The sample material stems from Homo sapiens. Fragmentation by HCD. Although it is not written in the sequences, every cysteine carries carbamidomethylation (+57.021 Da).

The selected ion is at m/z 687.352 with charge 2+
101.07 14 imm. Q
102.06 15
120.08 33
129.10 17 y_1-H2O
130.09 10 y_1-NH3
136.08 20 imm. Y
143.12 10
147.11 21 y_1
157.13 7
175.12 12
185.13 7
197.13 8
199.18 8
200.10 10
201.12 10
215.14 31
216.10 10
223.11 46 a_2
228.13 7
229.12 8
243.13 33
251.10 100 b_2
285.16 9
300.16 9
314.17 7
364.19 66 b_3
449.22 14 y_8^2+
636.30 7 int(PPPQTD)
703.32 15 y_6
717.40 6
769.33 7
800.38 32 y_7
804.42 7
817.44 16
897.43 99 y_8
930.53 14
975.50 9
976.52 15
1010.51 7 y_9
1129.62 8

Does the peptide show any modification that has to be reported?
Nope.

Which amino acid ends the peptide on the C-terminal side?
That is lysine (K).

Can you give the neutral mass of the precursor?
Mass (neutral) 1372.689 Da, computed as (m/z − 1.00728) × 2.

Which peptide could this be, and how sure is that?
SYLLPPPQTDDK (0.99)

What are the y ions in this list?
y1, y6, y7, y8 and y9.